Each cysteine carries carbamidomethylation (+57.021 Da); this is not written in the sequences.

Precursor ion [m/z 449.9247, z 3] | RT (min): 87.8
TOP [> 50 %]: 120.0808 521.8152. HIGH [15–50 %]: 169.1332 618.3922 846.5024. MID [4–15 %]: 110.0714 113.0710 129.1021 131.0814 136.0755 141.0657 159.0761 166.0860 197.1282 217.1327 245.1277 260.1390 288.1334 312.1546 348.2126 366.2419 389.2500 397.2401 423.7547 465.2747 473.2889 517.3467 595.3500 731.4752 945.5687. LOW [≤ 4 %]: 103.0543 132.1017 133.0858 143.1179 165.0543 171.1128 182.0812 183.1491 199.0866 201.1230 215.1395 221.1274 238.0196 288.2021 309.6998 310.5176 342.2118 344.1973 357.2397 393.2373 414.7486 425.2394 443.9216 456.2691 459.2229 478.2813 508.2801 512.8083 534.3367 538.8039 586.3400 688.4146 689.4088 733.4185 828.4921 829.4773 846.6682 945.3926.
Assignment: GTFPVDLTKTRL, high
Modifications: none
Monoisotopic mass: 1346.7558 Da
Precursor error: -2.6 ppm
Matched intensity: 82%
Cleavages seen: 10 of 11
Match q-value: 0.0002
Organism: Homo sapiens
Peak identities: 120.0808 [Imm-F], 521.8152 [y(9)^2], 846.5024 [y(7)], 169.1332 [internal PV-CO], 618.3922 [y(5)], 595.3500 [y(10)^2], 312.1546 [internal PVD], 348.2126 [y(9)^3], 131.0814 [a(2)], 731.4752 [y(6)], 473.2889 [y(8)^2], 945.5687 [y(8)], 423.7547 [y(7)^2], 197.1282 [internal PV], 159.0761 [b(2)], 517.3467 [y(4)], 288.1334 [b(3)-H2O], 389.2500 [y(3)], 217.1327 [internal FP-CO], 141.0657 [b(2)-H2O], 366.2419 [y(6)^2], 245.1277 [internal FP], 512.8083 [y(9)-H2O^2], 132.1017 [y(1)], 425.2394 [internal PVDL], 443.9216 [precursor-H2O^3], 829.4773 [y(7)-NH3], 344.1973 [internal FPV], 459.2229 [internal FPVD], 414.7486 [y(7)-H2O^2], 309.6998 [y(5)^2], 288.2021 [y(2)], 215.1395 [internal LT], 586.3400 [y(10)-H2O^2], 357.2397 [y(6)-H2O^2], 828.4921 [y(7)-H2O]

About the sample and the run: This one is from Homo sapiens. Recorded for this sample: material: prefrontal cortex, sarkosyl-insoluble filament extract; clinical group: FTLD-TDP type C; extract: sarkosyl-insoluble, chymotrypsin digest; fraction: 2. Peptides were produced with chymotrypsin as the protease. For these measurements the instrument was Q Exactive Plus and fragmentation was done by HCD.